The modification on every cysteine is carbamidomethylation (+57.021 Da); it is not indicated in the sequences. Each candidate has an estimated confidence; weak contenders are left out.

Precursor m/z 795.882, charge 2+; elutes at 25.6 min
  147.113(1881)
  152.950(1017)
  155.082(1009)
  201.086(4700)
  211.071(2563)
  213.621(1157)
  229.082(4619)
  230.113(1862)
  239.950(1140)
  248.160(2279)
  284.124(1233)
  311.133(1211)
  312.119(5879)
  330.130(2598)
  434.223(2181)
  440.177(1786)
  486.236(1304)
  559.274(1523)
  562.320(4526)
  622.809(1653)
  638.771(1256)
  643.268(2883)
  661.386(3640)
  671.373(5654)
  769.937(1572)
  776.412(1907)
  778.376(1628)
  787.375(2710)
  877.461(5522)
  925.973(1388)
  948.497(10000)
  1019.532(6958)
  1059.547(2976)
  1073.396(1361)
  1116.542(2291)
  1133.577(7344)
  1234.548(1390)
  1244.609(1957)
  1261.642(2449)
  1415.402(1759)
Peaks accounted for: 147.113: y1, 248.160: y2, 434.223: y4, 562.320: y5, 661.386: y6, 776.412: y7, 877.461: y8, 948.497: y9, 1019.532: y10, 1133.577: y11, 1261.642: y12, 229.082: b2, 330.130: b3, 643.268: b6, 1116.542: y11-NH3, 1244.609: y12-NH3, 622.809: y12-NH3(2+), 211.071: b2-H2O, 312.119: b3-H2O, 440.177: b4-H2O, 201.086: a2, 787.375: precursor-NH3(2+), 230.113: int. TQ
Assignment: [Acetyl]-DATQNAATDVKDATK, 90%
Formula: C64H107N19O28
Calculated mass: 1589.7533 Da
Backbone bonds with an ion: 12 of 14
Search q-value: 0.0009
Protein: Hypothetical lipoprotein (Fjoh_1777, A5FJ14)
Organism: Flavobacterium johnsoniae

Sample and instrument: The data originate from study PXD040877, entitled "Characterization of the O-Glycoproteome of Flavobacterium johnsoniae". The sample was taken from Flavobacterium johnsoniae UW101. Sample conditions: strain: UW101; extract: SDS-PAGE gel bands, trypsin digest. Proteins were cut into peptides with trypsin. Note that the instrument was Orbitrap Fusion Lumos.